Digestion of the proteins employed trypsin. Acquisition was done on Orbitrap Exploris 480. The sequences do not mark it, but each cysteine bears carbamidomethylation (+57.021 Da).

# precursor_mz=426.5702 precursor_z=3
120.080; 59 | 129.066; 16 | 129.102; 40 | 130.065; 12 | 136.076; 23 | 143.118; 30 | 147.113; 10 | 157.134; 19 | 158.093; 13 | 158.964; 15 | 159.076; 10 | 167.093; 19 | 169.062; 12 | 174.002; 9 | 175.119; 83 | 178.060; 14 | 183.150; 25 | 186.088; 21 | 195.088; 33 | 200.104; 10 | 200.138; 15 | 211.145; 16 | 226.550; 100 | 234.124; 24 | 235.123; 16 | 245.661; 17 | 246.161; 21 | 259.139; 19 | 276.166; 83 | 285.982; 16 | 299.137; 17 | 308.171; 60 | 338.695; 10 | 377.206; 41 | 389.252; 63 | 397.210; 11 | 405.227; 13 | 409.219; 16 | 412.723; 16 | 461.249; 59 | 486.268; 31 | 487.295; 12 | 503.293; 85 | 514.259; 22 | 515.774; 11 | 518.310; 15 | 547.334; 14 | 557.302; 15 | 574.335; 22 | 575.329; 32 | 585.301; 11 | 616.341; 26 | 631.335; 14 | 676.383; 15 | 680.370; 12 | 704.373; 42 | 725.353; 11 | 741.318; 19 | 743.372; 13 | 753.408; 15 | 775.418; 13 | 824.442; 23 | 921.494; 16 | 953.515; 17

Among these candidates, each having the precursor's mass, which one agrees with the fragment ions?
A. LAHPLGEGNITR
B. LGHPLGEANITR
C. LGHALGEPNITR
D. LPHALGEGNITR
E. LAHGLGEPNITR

Candidate B: LGHPLGEANITR.

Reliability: 0.99
Assignments:
a2: 143.12
y1-NH3: 158.09
int GH-CO: 167.09
y1: 175.12
int PL-CO: 183.15
int AN: 186.09
int GH: 195.09
int PL: 211.15
y2-NH3: 259.14
y2: 276.17
b3: 308.17
y3: 389.25
int PLGE: 397.21
b4: 405.23
y4-NH3: 486.27
y4: 503.29
b5: 518.31
a6: 547.33
y5-NH3: 557.30
y5: 574.34
b6: 575.33
a7: 676.38
b7: 704.37
y7-NH3: 743.37
b8: 775.42
y9-NH3: 953.52